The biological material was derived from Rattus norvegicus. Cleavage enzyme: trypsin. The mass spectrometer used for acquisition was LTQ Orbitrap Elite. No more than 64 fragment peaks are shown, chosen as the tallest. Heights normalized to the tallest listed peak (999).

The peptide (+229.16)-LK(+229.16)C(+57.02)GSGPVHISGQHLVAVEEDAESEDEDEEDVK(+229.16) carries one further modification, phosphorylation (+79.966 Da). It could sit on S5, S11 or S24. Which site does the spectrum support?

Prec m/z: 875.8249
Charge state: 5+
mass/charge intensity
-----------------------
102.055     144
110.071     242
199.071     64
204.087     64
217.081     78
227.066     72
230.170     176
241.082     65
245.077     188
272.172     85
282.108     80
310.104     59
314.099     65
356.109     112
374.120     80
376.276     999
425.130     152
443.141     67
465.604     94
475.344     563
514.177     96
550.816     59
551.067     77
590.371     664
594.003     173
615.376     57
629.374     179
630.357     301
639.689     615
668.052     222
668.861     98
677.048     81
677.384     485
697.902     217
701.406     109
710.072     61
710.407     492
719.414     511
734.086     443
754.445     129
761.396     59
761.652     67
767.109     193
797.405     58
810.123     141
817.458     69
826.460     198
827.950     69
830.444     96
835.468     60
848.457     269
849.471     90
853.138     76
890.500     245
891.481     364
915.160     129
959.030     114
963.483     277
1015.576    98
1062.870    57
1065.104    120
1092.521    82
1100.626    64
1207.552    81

For b14³⁺ at 639.689, b15³⁺ at 677.384 and b16³⁺ at 710.407, S24 gives a match and placement on S11 gives none. The modification must be on S24, not on S5, to fit b14³⁺ at 639.689, b15³⁺ at 677.384 and b16³⁺ at 710.407. The modification is located at S24, i.e. (+229.16)-LK(+229.16)C(+57.02)GSGPVHISGQHLVAVEEDAES(+79.97)EDEDEEDVK(+229.16).

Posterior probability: 0.99
Identified fragments: Imm-E = 102.055, Imm-H = 110.071, internal ED-CO = 217.081, internal ED-H2O = 227.066, intact tag = 230.170, internal ED = 245.077, internal EED-H2O = 356.109, internal EED = 374.120, y1 = 376.276, b9³⁺ = 465.604, y2 = 475.344, y3 = 590.371, b13³⁺ = 594.003, b8²⁺ = 629.374, b14³⁺ = 639.689, b15³⁺ = 677.384, b9²⁺ = 697.902, y4-H2O = 701.406, b16³⁺ = 710.407, y4 = 719.414, b17³⁺ = 734.086, b10²⁺ = 754.445, b18³⁺ = 767.109, b19³⁺ = 810.123, b12-H2O²⁺ = 817.458, y5-H2O = 830.444, y5 = 848.457, b20³⁺ = 853.138, b13²⁺ = 890.500, b21³⁺ = 891.481, b22³⁺ = 915.160, b14²⁺ = 959.030, y6 = 963.483, b15²⁺ = 1015.576, b16²⁺ = 1065.104, y7 = 1092.521, b17²⁺ = 1100.626, y8 = 1207.552